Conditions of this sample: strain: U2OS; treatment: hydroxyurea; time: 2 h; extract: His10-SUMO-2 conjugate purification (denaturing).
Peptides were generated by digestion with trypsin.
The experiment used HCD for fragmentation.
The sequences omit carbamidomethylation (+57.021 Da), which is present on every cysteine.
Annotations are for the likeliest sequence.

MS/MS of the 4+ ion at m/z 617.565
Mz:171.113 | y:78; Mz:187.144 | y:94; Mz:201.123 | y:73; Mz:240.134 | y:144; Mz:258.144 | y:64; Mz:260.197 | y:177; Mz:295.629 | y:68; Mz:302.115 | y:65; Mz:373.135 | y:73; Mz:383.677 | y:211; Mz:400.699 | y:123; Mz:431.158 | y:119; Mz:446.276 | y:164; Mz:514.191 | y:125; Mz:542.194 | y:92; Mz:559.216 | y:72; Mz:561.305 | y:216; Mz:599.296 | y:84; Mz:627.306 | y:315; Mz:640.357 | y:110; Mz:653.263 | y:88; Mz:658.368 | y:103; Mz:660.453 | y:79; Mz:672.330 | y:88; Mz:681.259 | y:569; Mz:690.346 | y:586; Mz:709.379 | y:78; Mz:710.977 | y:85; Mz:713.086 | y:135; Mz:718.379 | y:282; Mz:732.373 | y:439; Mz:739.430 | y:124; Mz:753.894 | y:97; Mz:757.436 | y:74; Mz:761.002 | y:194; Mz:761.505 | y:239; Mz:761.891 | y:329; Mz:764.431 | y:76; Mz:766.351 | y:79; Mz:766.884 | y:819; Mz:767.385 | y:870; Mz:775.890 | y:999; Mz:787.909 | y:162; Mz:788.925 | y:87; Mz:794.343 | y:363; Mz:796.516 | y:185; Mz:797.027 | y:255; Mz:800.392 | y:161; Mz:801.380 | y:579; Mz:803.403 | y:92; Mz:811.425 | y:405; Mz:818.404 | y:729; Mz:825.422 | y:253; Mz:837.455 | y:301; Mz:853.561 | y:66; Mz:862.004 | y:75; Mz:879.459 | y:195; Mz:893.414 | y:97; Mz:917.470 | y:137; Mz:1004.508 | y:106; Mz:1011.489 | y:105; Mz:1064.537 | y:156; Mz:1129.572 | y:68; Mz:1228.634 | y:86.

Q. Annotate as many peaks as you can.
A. 171.113 internal-GL, 201.123 internal-LS, 260.197 y2, 302.115 internal-DW, 373.135 internal-QED, 400.699 y6-H2O^2, 431.158 internal-EDW, 446.276 y3, 559.216 internal-QEDW, 561.305 y4, 627.306 b10^2, 653.263 a5, 672.330 y5-H2O, 681.259 b5, 690.346 y5, 732.373 b12^2, 766.351 a6, 766.884 b13-H2O^2, 767.385 b13-NH3^2, 775.890 b13^2, 794.343 b6, 800.392 y6-H2O, 801.380 y6-NH3, 818.404 y6, 825.422 b14^2, 837.455 y14^2, 893.414 b7, 917.470 y7, 1004.508 y8, 1011.489 b17^2

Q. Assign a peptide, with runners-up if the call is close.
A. CRFCGLVFRGPLSVQEDWIK
Probability: 99%

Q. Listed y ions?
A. y2, y3, y4, y5, y6, y7, y8 and y14.

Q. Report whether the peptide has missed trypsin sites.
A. 2 found, after R2 and R9.

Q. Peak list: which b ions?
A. b5, b6, b7, b10, b12, b13, b14 and b17.

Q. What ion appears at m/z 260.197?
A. m/z 260.197 is identified as y2, representing the last 2 residues (IK), charge 1+.